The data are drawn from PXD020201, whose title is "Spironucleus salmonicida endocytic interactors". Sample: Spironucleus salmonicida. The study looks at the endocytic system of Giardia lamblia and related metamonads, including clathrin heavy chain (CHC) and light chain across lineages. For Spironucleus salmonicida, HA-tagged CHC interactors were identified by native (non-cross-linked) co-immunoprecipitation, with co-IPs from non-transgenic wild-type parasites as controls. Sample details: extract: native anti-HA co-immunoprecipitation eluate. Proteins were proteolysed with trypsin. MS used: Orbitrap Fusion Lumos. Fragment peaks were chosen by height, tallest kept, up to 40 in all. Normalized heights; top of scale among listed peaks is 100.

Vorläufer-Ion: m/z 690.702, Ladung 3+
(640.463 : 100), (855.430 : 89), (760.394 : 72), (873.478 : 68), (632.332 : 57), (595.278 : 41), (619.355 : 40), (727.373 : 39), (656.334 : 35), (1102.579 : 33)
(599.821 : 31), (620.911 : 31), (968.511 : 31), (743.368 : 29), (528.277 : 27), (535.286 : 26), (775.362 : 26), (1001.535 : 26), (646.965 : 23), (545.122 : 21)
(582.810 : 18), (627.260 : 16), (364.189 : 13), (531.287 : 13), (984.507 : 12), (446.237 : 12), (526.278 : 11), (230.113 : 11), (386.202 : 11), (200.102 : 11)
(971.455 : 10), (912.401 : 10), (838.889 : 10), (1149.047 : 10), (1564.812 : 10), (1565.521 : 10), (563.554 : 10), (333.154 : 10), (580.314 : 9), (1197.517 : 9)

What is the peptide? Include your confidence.
KGNEVQAQITQLQTQQQK [secure, 99%]

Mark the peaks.
m/z 200.102: QA internal
m/z 230.113: TQ internal
m/z 364.189: b7²⁺
m/z 386.202: y3-NH3
m/z 526.278: b10-H2O²⁺
m/z 528.277: b5
m/z 531.287: y4
m/z 535.286: b10²⁺
m/z 599.821: y10-NH3²⁺
m/z 632.332: y5
m/z 656.334: b6
m/z 727.373: b7
m/z 743.368: y6-NH3
m/z 760.394: y6
m/z 855.430: b8
m/z 873.478: y7
m/z 968.511: b9
m/z 984.507: y8-NH3
m/z 1001.535: y8
m/z 1102.579: y9

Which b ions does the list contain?
b5, b6, b7, b8, b9 and b10.

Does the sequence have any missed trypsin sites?
n = 1; after K1.

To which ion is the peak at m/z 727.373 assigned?
The peak at m/z 727.373 belongs to b7, i.e. the first 7 residues (KGNEVQA), charge 1+.

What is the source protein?
Uncharacterized protein (SS50377_23922, A0A9P8LTZ9), residues 106 to 123 (not unique: other genes encoding it, 1).